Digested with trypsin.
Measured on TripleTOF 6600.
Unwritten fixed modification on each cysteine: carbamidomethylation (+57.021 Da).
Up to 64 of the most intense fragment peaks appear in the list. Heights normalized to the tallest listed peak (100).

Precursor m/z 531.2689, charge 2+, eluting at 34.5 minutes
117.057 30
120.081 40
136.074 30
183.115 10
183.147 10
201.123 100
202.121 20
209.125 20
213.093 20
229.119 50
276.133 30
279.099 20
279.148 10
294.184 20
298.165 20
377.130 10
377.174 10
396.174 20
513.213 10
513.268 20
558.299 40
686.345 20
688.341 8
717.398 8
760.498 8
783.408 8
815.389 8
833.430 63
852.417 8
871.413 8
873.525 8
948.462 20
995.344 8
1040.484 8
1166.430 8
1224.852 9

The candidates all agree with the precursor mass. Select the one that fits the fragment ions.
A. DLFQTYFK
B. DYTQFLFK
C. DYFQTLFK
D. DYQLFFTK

A, namely DLFQTYFK. Matches among the b and y ions: 4 for A, 2 for B, 2 for C and 1 for D.

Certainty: probable, 90%
Assigned peaks: 120.081 imm(F), 136.074 imm(Y), 201.123 a2, 229.119 b2, 294.184 y2, 558.299 y4, 833.430 y6